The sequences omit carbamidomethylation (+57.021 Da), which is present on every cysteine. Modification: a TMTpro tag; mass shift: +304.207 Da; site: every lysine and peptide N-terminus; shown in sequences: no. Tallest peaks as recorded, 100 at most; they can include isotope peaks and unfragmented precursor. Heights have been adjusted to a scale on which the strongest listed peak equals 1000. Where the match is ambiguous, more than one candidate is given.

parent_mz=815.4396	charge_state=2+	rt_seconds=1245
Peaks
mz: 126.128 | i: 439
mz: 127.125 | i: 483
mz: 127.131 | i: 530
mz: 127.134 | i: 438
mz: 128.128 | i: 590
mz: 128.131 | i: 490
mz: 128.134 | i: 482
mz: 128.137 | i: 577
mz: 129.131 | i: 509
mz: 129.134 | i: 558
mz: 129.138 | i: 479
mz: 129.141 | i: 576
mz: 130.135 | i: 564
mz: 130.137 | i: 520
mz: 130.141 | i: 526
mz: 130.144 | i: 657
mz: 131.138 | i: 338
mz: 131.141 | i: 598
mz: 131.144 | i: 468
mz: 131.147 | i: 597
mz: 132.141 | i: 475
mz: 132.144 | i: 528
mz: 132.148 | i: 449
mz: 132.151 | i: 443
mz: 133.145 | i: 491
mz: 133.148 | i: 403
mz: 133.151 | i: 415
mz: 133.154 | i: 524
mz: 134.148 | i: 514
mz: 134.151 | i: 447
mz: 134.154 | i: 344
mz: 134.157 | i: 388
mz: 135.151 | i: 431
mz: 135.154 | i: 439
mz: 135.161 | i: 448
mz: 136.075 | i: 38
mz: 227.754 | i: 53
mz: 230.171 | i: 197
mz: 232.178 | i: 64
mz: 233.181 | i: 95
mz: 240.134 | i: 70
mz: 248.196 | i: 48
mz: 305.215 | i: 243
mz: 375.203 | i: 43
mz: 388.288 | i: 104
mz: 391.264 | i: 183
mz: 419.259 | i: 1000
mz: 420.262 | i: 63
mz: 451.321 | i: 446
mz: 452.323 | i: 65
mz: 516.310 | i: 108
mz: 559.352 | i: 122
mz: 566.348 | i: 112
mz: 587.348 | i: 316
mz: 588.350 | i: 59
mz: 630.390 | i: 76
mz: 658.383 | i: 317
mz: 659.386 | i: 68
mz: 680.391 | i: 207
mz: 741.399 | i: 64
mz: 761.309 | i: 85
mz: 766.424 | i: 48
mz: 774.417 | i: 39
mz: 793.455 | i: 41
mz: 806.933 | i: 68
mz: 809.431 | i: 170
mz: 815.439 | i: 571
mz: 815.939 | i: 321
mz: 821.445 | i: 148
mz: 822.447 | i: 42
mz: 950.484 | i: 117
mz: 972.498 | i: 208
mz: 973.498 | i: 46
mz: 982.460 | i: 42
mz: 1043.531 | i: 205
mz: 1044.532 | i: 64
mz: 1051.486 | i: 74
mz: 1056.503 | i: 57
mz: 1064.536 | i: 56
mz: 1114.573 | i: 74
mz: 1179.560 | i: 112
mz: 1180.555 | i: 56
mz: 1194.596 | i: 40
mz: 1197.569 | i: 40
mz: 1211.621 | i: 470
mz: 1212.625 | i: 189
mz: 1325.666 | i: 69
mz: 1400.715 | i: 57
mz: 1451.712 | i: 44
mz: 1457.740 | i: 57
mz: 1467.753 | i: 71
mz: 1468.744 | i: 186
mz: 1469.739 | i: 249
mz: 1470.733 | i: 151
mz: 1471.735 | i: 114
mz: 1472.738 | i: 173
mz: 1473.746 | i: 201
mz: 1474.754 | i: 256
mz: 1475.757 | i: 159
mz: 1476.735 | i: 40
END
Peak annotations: b1 (419.259); tag reporter (130.144); tag reporter (131.141); tag reporter (131.147); tag reporter (128.128); tag reporter (128.137); tag reporter (129.141); parent++ (815.439); tag reporter (130.135); tag reporter (129.134); tag reporter (127.131); tag reporter (132.144); tag reporter (130.141); tag reporter (133.154); tag reporter (130.137); tag reporter (134.148); tag reporter (129.131); tag reporter (133.145); tag reporter (128.131); tag reporter (127.125); tag reporter (128.134); tag reporter (129.138); tag reporter (132.141); y8 (1211.621); tag reporter (131.144); tag reporter (132.148); tag reporter (135.161); tag reporter (134.151); y1 (451.321); tag reporter (132.151); tag reporter (126.128); tag reporter (135.154); tag reporter (127.134); tag reporter (135.151); tag reporter (133.151); tag reporter (133.148); tag reporter (134.157); tag reporter (134.154); tag reporter (131.138); parent++ isotope (815.939); b4 (658.383); b3 (587.348); tag ion (305.215); y5 (972.498); y3 (680.391); y6 (1043.531); y8 isotope (1212.625); a1 (391.264); y4 (809.431); b5 (821.445); a3 (559.352); b6 (950.484); b8 (1179.560); y2 (566.348); b2 (516.310); a4 (630.390); y7 (1114.573); PAA internal (240.134); b4 isotope (659.386); parent-NH3++ (806.933); y1 isotope (452.323); y6 isotope (1044.532); b1 isotope (420.262); b3 isotope (588.350); b8 isotope (1180.555); b7 (1064.536); y5 isotope (973.498); b5 isotope (822.447); a5 (793.455); y8-NH3 (1194.596); Y immonium (136.075)
Possible identities:
* NPAAYENDK (prob. 0.99)
Modified residues: only the fixed ones | Molecular formula: C59[13C]14H114N14[15N]4O23 | Calculated mass: 1628.8655 Da | Precursor mass error: -0.5 ppm | Intensity explained: 89% | Backbone bonds with an ion: 8 of 8 | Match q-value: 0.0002 | Source protein: Cytochrome b-c1 complex subunit 8 (UQCRQ, O14949) | Location: 74-82 | Measured neutral mass: 1628.865 Da

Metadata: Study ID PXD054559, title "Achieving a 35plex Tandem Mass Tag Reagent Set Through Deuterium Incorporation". Organism: Homo sapiens. The sample: material: cells. The protease used was trypsin. Peptide fragmentation: HCD.